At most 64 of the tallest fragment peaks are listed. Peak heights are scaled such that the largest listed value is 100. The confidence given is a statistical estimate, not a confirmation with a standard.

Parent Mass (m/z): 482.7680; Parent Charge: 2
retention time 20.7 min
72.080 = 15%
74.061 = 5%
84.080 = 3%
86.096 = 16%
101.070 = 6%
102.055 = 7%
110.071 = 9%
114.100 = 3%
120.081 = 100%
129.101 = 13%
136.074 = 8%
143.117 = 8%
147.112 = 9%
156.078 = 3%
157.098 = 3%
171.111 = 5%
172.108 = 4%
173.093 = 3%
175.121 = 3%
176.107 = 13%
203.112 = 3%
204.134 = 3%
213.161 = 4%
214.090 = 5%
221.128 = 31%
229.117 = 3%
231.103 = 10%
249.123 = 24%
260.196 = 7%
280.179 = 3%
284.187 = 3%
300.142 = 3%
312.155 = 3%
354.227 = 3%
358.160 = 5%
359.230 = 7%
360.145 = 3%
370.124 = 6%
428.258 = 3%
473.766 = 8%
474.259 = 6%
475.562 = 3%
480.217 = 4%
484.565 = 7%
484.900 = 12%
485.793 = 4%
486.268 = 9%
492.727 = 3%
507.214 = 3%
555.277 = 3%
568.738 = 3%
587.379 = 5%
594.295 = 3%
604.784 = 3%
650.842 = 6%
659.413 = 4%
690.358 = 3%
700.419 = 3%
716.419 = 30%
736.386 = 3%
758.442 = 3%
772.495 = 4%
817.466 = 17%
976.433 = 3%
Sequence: FTEEVVLK, confident, 98%
Modified residues: none | Molecular formula: C45H73N9O14 | Monoisotopic mass: 963.5277 Da | Bond coverage: 6 of 7 | Protein's organism: Pseudomonas taiwanensis | Precursor neutral mass: 963.521 Da | Stretches of unproven order: none
Assignments: 72.080 imm V; 74.061 imm T; 84.080 imm K-17; 86.096 imm L/I; 102.055 imm E; 120.081 imm F; 129.101 y1-18; 147.112 y1; 213.161 VL internal; 221.128 a2; 229.117 EV internal; 249.123 b2; 260.196 y2; 358.160 EEV internal; 473.766 prec-18^2; 474.259 prec-17^2; 507.214 b4; 587.379 y5; 716.419 y6; 817.466 y7

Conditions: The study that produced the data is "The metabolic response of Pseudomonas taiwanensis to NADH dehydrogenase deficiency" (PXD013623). Sample source (organism): Pseudomonas taiwanensis. Recorded for this sample: strain: VLB120; material: cells. Digest: trypsin. The instrument used was 6550 iFunnel Q-TOF LC/MS.